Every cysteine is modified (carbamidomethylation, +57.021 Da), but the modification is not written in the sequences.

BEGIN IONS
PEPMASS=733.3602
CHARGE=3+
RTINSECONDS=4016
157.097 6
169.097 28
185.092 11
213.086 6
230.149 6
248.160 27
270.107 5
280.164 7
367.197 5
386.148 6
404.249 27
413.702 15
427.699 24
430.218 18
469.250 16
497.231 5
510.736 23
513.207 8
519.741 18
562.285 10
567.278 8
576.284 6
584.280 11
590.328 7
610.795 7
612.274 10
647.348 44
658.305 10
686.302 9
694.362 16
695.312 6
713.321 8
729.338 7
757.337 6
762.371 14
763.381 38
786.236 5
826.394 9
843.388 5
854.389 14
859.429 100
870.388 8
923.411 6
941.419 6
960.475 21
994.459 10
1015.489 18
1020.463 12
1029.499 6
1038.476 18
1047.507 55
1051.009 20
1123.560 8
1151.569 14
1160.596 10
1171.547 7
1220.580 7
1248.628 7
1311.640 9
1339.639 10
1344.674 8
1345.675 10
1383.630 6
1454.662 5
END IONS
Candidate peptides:
* PASGRPQCPSLSTPDGWGVTK: 0.99
Modified residues: only the fixed ones
Molecular formula: C94H148N28O31S
Calculated monoisotopic mass: 2197.0586 Da
Error: +0.1 ppm
Bonds covered: 14 of 20
Identified fragments: 157.097 = int. GV; 169.097 = b2; 185.092 = int. PS; 213.086 = int. PD; 230.149 = y2-H2O; 248.160 = y2; 270.107 = int. PDG; 386.148 = int. PQC; 404.249 = y4; 427.699 = b8²⁺; 430.218 = y8²⁺; 469.250 = b5; 510.736 = b10-H2O²⁺; 513.207 = int. PDGWG; 519.741 = b10²⁺; 567.278 = b11-H2O²⁺; 576.284 = b11²⁺; 590.328 = y5; 610.795 = b12-H2O²⁺; 612.274 = int. PDGWGV; 647.348 = y6; 694.362 = b7; 762.371 = y7; 826.394 = a8; 854.389 = b8; 859.429 = y8; 960.475 = y9; 1015.489 = y19²⁺; 1020.463 = b10-H2O; 1029.499 = y10-H2O; 1038.476 = b10; 1047.507 = y10; 1051.009 = y20²⁺; 1123.560 = a11; 1151.569 = b11; 1160.596 = y11; 1220.580 = b12-H2O; 1311.640 = a13; 1339.639 = b13; 1344.674 = y13; 1345.675 = y13 iso1

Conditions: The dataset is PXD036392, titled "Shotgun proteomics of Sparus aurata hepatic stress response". Sample species: Sparus aurata. Conditions of this sample: material: liver; trial: net handling; time: 45 days. Digestion: trypsin. Instrument: Q Exactive.